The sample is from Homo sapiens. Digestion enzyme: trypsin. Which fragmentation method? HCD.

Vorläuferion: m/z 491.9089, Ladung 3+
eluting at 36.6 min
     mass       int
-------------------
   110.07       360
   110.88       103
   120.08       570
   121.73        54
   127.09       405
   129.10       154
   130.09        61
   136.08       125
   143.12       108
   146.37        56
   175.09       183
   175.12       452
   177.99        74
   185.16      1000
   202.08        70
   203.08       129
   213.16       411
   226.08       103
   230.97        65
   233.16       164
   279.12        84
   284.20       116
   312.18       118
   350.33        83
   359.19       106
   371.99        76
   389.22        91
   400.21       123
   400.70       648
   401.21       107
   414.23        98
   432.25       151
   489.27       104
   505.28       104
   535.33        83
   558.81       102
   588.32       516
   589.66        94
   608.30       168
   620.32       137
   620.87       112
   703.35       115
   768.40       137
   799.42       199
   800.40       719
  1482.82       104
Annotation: y1+ +R (175.12), y2+ +H (312.18), y4+ +YL (588.32), y5+ +N(deam) (703.35), y6+ +P (800.40), y6++ (400.70), b2+ +VL (213.16), b3+ +A (284.20), a2+ (185.16), AM-CO internal (175.09), AM internal (203.08), H immonium (110.07), Y immonium (136.08)
Call: VLAMSGDPN(deam)YLHR
Estimated probability: 99%
Not ruled out: none
Calculated mass: 1472.7082 Da | Mass error: -2.3 ppm | Observed mass: 1472.705 Da